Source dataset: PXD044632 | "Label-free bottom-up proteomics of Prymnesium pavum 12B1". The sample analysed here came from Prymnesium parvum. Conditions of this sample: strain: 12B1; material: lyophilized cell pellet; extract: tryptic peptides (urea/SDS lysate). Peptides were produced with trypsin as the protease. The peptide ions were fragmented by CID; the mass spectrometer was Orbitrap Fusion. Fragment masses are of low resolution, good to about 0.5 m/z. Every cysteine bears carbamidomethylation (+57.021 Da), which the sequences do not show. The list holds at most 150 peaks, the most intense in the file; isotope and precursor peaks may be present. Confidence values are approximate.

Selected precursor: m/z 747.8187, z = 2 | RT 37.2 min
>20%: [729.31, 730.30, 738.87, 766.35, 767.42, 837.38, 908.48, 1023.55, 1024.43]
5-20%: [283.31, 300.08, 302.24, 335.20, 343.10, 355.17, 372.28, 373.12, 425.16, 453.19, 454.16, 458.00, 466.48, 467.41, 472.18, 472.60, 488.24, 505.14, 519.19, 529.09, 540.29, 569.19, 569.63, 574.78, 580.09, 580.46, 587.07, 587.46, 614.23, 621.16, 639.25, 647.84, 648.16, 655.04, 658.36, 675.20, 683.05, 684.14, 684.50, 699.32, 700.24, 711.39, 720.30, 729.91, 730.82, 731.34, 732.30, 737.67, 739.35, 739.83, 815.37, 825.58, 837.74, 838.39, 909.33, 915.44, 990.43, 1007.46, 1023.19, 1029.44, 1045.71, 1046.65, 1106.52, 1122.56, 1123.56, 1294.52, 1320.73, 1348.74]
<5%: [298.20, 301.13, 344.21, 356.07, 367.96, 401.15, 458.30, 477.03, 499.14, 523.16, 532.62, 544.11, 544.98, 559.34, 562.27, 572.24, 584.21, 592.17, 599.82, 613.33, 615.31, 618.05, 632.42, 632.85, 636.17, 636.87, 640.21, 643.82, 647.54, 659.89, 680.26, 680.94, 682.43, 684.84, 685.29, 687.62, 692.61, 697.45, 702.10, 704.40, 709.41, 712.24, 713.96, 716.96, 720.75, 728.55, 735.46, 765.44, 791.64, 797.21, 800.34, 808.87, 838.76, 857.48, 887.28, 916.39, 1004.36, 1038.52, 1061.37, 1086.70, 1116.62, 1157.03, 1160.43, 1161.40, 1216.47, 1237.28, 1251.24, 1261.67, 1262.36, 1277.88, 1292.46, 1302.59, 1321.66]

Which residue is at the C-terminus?
Lysine, i.e. K.

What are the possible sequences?
1. AEGDVDAAGENMTSK (high, 99%)

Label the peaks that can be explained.
y3 335.20
y6 709.41
y7 766.35
y8 837.38
y9 908.48
y10 1023.55
y11 1122.56
y13 1294.52
y13++ 647.84
b5 472.18
b7 658.36
b8 729.31
b10 915.44
b11 1029.44
b12 1160.43
b4-H2O 355.17
b5-H2O 454.16
b6-H2O 569.19
b8-H2O 711.39
a6 559.34
parent-H2O++ 738.87
b4-H2O M+1 356.07
b8-H2O M+1 712.24
y7 M+1 767.42
y9 M+1 909.33
b10 M+1 916.39
y10 M+1 1024.43